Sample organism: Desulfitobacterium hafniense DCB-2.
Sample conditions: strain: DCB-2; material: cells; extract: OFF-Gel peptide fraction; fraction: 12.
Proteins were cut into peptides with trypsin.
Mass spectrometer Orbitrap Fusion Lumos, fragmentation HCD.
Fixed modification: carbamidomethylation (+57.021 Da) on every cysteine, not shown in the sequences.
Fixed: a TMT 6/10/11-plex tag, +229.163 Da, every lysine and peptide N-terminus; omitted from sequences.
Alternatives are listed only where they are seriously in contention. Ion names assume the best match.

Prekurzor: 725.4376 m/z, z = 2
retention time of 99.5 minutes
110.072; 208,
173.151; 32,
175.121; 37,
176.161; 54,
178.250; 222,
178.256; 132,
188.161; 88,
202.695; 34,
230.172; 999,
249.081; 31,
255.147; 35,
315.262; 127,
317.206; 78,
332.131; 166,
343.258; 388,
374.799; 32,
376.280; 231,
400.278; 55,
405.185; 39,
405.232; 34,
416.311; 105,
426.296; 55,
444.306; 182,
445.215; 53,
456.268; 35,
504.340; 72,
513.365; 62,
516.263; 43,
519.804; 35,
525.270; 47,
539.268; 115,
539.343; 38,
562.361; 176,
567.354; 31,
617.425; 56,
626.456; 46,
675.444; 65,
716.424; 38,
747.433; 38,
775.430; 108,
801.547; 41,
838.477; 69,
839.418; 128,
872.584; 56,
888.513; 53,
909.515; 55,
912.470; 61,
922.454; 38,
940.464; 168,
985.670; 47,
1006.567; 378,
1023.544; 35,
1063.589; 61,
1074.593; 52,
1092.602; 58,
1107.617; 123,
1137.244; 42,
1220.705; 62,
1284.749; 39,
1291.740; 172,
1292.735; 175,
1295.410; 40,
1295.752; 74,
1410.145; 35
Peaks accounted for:
230.17	intact tag
315.26	a1
332.13	int. PAM[Dioxidation]
343.26	b1
376.28	y1
416.31	a2
426.30	b2-H2O
444.31	b2
445.22	int. PAM[Dioxidation]I
513.37	a3
562.36	y2
675.44	y3
747.43	a5
775.43	b5
838.48	y4
888.51	b6
909.52	y5
1006.57	y6
1074.59	b7
1107.62	y7
Putative peptide: LTPAM[Dioxidation]IWK (0.90)
Modified residues: dioxidation on M5; Chemical formula: C62[13C]8H114N12[15N]2O16S; Monoisotopic mass: 1448.8467 Da; Backbone bonds with an ion: 7 of 7; Source protein: Type I-B CRISPR-associated protein Cas8b/Csh1 (Dhaf_3939, B8FSG5); Protein positions: 595-602; Taxon: Desulfitobacterium hafniense